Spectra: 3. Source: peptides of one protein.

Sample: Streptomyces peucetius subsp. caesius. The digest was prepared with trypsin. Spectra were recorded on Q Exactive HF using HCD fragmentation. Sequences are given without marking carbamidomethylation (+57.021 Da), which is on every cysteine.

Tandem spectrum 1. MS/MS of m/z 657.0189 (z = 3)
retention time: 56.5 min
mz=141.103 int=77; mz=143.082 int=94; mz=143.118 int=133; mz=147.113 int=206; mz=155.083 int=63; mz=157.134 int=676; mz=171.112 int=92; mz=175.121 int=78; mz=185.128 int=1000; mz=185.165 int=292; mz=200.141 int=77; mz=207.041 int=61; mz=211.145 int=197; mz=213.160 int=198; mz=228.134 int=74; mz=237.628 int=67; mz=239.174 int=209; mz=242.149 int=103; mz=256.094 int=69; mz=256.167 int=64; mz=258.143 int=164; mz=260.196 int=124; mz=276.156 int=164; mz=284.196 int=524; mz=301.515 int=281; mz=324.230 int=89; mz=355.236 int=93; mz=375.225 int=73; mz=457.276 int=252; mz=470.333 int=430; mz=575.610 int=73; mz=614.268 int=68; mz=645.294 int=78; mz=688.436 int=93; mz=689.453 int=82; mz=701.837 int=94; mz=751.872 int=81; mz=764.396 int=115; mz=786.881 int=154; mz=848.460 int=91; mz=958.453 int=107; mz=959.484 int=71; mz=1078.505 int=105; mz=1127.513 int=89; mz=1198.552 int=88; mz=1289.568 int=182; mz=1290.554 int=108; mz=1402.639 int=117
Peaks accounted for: 185.128 b2, 157.134 a2, 284.196 b3, 185.165 LV-28 internal, 147.113 y1, 213.160 LV internal, 1289.568 y12, 276.156 y2, 258.143 y2-18, 786.881 y15(2+), 143.118 AV-28 internal, 764.396 y7, 701.837 y13(2+), 171.112 AV internal, 645.294 y12(2+), 375.225 y3
Interpretation: ALVLAVLDDTGHGNFAVEK
Assignment confidence: 99%

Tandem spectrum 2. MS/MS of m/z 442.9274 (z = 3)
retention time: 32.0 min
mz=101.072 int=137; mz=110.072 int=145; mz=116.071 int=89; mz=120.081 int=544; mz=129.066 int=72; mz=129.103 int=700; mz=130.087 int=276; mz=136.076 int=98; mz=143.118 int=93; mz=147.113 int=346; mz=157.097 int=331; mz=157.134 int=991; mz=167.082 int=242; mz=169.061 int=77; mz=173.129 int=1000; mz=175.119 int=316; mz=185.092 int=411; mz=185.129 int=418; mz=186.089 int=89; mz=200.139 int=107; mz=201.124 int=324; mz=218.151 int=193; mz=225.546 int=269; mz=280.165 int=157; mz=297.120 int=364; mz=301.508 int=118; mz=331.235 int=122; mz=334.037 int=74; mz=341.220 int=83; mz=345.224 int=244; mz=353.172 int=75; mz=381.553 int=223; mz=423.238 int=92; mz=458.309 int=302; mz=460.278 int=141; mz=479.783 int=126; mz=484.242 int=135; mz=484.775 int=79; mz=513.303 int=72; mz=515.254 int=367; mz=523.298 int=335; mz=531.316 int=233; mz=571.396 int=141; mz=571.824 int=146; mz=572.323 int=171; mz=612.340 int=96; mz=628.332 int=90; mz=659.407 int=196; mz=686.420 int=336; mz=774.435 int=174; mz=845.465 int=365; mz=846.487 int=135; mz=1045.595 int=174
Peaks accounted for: 157.134 a2, 129.103 y1-18, 185.129 b2, 845.465 y8, 147.113 y1, 523.298 y10(2+), 201.124 y2-17, 130.087 y1-17, 531.316 y5, 381.553 y11(3+), 659.407 y6, 218.151 y2, 774.435 y7, 1045.595 y10, 572.323 y11(2+) iso1, 571.824 y11(2+), 460.278 y4, 484.242 PSLAD internal, 479.783 y9(2+), 331.235 y3, 200.139 y2-18, 612.340 PSLADK internal, 423.238 y8(2+), 513.303 y5-18
Interpretation: LAPSLADKAELAK
Assignment confidence: 99%

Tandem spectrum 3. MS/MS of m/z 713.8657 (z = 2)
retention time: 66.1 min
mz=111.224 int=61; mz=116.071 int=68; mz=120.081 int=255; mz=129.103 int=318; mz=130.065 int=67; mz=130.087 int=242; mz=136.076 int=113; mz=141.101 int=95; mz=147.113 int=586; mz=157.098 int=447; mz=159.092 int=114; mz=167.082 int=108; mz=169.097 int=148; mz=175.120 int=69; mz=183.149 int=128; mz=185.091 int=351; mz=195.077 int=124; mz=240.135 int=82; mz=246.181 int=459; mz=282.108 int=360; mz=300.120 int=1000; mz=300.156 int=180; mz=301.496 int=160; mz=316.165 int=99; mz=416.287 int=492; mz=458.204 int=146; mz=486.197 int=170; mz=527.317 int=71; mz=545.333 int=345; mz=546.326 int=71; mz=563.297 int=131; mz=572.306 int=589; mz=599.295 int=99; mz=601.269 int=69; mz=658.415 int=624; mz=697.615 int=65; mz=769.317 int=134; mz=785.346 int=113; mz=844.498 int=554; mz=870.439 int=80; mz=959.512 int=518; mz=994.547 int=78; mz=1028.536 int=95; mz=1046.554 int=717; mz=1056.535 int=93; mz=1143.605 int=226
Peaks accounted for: 300.120 PSD internal, 1046.554 y9, 658.415 y6, 572.306 y10(2+), 147.113 y1, 844.498 y7, 959.512 y8, 416.287 y4, 246.181 y2, 282.108 PSD-18 internal, 185.091 a2, 545.333 y5, 129.103 y1-18, 130.087 y1-17, 1143.605 y10, 300.156 LEG internal, 486.197 PSDW internal, 169.097 AP internal, 769.317 b7, 563.297 y10-18(2+), 195.077 b2-18, 159.092 W immonium, 141.101 AP-28 internal, 1028.536 y9-18, 527.317 y5-18
Interpretation: [Gln->pyro-Glu]-QTAPSDWLEGLVK
Assignment confidence: 99%

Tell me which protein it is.
Ferritin-like domain-containing protein (OGH68_24130, A0ABY6IB73).

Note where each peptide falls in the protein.
LAPSLADKAELAK (58-70), QTAPSDWLEGLVK (110-122), ALVLAVLDDTGHGNFAVEK (147-165).

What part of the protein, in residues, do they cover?
Sequence coverage is 18% (45 of 244 residues).